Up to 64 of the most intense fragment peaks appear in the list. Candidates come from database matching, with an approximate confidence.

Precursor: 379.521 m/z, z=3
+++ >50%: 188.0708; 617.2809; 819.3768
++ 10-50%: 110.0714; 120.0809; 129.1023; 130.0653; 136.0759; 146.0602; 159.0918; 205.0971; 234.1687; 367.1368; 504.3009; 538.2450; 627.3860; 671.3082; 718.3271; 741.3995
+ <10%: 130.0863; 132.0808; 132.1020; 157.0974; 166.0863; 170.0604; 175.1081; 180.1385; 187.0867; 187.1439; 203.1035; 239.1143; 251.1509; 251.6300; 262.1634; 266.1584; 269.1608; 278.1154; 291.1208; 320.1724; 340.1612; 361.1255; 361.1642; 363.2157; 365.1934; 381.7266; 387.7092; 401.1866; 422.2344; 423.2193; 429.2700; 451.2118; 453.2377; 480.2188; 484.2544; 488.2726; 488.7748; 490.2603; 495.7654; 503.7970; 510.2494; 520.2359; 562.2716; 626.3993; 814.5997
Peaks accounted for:
| m/z | ion |
|---|---|
| 205.0971 | y1 |
| 203.1035 | b2 |
| 340.1612 | b3 |
| 453.2377 | b4 |
| 819.3768 | b7 |
| 187.0867 | y1-H2O |
| 401.1866 | b7-H2O++ |
| 175.1081 | a2 |
| 365.1934 | internal LHN |
| 367.1368 | internal HND |
| 480.2188 | internal LHND |
| 110.0714 | Imm-H |
| 159.0918 | Imm-W |
Top candidate: TTHLHNDLW - 98%
PTMs: none | Bond coverage: 5 of 8 | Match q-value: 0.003 | Protein match: Procollagen-lysine,2-oxoglutarate 5-dioxygenase 1 (PLOD1, Q02809) | Species: Homo sapiens | Neutral mass: 1135.541 Da | Order not shown by the fragments: H5-D7

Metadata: The sample is from Homo sapiens. Sample conditions: material: primary tumor tissue (colon); clinical group: colorectal adenocarcinoma; extract: HLA class I peptides (W6/32 immunoprecipitation). No protease was added before measurement. The spectra were recorded on Orbitrap Ascend.